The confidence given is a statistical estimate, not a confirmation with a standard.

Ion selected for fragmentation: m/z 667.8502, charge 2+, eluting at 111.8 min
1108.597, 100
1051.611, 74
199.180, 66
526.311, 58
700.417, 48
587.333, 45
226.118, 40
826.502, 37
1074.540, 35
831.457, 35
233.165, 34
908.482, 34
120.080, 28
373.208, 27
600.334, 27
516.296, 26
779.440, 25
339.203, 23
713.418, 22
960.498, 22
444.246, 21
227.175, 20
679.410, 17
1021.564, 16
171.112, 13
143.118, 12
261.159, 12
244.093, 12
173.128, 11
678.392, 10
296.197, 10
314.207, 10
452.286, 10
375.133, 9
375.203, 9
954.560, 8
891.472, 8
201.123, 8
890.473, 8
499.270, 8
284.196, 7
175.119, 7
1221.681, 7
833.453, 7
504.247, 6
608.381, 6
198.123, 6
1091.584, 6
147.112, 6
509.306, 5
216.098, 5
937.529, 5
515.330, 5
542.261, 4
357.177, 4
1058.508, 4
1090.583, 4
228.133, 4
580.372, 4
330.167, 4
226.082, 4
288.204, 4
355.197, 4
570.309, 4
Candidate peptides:
1. FLNEMIAPVMR[+14.0157]	doubtful
Ion assignments:
y6 700.417
y5 587.333
y9 1074.540
y7 831.457
a2 233.165
Imm-F 120.080
y4 516.296
y8 960.498
b2 261.159
int(NEM) 375.133
b3 375.203
y4-NH3 499.270
b4 504.247
int(LNE) 357.177
y5-NH3 570.309

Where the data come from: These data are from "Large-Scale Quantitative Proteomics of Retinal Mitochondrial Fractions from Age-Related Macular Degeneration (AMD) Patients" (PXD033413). This one is from Homo sapiens. The sample: material: retinal pigment epithelium, organelle-enriched fraction; clinical group: early AMD (Minnesota Grading System stage 2). Proteins were proteolysed with trypsin. Acquisition was done on Orbitrap Fusion Lumos.